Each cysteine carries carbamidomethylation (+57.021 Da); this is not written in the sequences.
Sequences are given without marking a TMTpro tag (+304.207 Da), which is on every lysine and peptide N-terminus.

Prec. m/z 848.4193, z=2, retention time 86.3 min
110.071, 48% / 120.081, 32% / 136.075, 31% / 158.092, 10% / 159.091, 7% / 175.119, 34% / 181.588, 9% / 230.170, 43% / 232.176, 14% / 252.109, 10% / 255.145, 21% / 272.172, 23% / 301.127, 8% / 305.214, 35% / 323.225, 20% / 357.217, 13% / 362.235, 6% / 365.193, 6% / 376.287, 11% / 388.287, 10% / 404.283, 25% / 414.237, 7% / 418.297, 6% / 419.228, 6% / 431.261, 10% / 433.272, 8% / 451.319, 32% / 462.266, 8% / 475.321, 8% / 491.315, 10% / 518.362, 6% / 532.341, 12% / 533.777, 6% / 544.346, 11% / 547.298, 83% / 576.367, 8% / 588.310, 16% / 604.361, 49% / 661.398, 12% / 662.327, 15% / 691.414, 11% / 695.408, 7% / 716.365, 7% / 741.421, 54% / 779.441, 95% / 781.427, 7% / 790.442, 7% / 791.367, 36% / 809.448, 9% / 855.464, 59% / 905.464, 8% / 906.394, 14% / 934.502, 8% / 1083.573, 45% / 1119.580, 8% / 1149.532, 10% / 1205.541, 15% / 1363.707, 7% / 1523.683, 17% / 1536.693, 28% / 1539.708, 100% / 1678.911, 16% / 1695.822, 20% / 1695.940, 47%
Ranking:
- WGLEDEDFQPR	almost certain
Precursor error: +0.9 ppm; Backbone bonds with an ion: 8 of 10; Protein match: Endoplasmic reticulum protein SC65 (P3h4, Q8K2B0); Position in protein: 349-359; Species: Mus musculus
What each peak is:
175.12 → y1 +R
272.17 → y2 +P
547.30 → y4 +FQ
662.33 → y5 +D
791.37 → y6 +E
906.39 → y7 +D
1205.54 → y10 +GLE
661.40 → b3 +WGL
790.44 → b4 +E
905.46 → b5 +D
1149.53 → b7 +ED
158.09 → y1-NH3
255.15 → y2-NH3
1695.82 → p
120.08 → immonium F
159.09 → immonium W
305.21 → whole tag

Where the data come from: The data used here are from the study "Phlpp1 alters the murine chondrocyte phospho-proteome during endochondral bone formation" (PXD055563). Taxon: Mus musculus. Sample conditions: material: chondrocytes; extract: total protein (unenriched); fraction: 07. Enzymatic digestion was performed using trypsin. The measurements were made on Orbitrap Fusion Lumos.